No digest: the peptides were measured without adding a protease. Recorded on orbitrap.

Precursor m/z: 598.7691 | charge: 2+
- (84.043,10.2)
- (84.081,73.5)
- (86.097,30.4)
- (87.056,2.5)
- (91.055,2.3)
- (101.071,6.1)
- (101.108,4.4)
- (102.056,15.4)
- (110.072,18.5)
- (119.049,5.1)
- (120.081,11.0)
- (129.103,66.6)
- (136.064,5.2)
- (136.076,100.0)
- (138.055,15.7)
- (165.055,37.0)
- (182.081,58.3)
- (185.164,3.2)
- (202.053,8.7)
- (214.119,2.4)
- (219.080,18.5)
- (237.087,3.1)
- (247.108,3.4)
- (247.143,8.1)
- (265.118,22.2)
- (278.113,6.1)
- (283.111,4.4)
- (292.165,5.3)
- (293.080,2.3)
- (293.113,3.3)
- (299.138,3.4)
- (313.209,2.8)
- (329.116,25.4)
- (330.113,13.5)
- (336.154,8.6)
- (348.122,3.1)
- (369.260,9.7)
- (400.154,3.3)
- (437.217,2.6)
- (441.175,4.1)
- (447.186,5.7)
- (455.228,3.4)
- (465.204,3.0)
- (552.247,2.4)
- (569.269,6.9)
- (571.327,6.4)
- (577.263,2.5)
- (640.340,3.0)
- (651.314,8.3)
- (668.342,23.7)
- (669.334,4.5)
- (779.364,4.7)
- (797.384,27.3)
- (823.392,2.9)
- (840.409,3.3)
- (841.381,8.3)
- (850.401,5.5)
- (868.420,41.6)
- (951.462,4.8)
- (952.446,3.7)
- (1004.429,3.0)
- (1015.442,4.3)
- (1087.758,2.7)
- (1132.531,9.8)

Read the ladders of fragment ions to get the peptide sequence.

With m/z 598.7691 and charge 2+, the precursor has a neutral mass of 1195.524 Da.

From the C-terminus, the y series, with water plus one proton (19.018) as its origin:
y1 182.081: +163.063 = Y
y2 329.116: +147.035 = M(+15.99)
y3 400.154: +71.038 = A
Final y -> MH+: 796.38 = an unread stretch

b series, N-terminal residue first, counted from a proton (1.007):
b2 292.165: +291.158 = a mass that would fit K + Y
b3 455.228: +163.063 = Y
b4 569.269: +114.041 = N
b5 668.342: +99.073 = V
b6 797.384: +129.042 = E
b7 868.420: +71.036 = A
Going from the last b ion to the whole peptide (MH+ minus water): 310.10 = a mass that would fit M(+15.99) + Y

The steps fix (291.158 Da)YNVEAM(ox)Y, where a mass stands for residues that they leave open.

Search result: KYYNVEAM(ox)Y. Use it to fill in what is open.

291.158 Da is KY, whose residues add up to 291.158.
Whole peptide: calculated 1195.522 Da, measured 1195.524.

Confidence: firm, 99%
Peak assignments: 182.081 is y1, 329.116 is y2, 400.154 is y3, 292.165 is b2, 455.228 is b3, 569.269 is b4, 668.342 is b5, 797.384 is b6, 868.420 is b7, 265.118 is y2-CH4SO, 336.154 is y3-CH4SO, 1004.429 is y8-CH4SO, 437.217 is b3-H2O, 552.247 is b4-NH3, 651.314 is b5-NH3, 779.364 is b6-H2O, 850.401 is b7-H2O, 951.462 is b8-CH4SO, 101.108 is a1, 330.113 is internal EAM(ox)-H2O, 348.122 is internal EAM(ox), 441.175 is internal YYN, 84.081 is Imm-K-NH3, 87.056 is Imm-N, 102.056 is Imm-E, 136.076 is Imm-Y